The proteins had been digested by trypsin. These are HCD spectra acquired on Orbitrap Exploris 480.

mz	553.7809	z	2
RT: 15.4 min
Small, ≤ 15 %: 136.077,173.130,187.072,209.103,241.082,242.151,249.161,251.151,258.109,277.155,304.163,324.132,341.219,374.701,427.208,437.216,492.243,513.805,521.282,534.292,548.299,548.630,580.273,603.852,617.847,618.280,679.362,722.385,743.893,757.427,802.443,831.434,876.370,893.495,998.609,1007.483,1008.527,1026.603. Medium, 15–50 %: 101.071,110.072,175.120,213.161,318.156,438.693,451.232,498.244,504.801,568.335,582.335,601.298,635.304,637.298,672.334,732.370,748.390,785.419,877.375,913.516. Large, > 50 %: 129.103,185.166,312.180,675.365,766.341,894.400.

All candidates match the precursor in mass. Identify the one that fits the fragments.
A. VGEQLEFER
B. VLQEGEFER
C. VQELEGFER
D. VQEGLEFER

VLQEGEFER (B). Totals of matched b and y ions: 5 for A, 10 for B, 5 for C and 5 for D.

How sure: secure
Assigned peaks: 101.071 (Q immonium), 175.120 (y1), 185.166 (a2), 213.161 (b2), 304.163 (y2), 341.219 (b3), 451.232 (y3), 580.273 (y4), 637.298 (y5), 766.341 (y6), 877.375 (y7-NH3), 894.400 (y7), 1007.483 (y8)
Likely interfering peptide: SLREDALKLHADHR (3+, m/z 554.30): 312.180 (y2), 427.208 (y3), 498.244 (y4), 601.298 (b5), 635.304 (y5), 672.334 (b6), 748.390 (y6), 785.419 (b7), 913.516 (b8), 1026.603 (b9)